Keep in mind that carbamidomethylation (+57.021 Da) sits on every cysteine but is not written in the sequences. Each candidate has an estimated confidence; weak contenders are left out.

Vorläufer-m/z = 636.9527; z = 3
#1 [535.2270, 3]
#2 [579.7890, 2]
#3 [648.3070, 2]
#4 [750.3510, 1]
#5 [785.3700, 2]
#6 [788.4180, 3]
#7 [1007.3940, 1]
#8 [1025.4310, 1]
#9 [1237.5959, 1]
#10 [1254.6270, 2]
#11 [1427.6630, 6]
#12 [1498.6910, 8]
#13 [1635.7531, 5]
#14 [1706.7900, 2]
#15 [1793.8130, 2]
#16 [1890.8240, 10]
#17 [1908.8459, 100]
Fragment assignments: [(535.2270, "y4"), (648.3070, "y5"), (785.3700, "y6"), (1427.6630, "y12"), (1498.6910, "y13"), (1635.7531, "y14"), (1706.7900, "y15"), (1793.8130, "y16"), (1025.4310, "b10"), (1007.3940, "b10-H2O"), (1908.8459, "parent")]
Hits:
1) DSAHAAQEQSVHIEACR (confidence 0.99)
Mods: only the fixed ones; Molecular formula: C76H121N27O29S; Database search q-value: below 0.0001; Order taken from the database: A6-S10, E14-R17

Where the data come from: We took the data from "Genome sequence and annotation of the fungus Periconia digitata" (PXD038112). This one is from Periconia digitata. Sample details: strain: Y3 (CNCM I-4278); material: mycelium. The digesting enzyme was trypsin. Analysis was carried out on timsTOF Pro.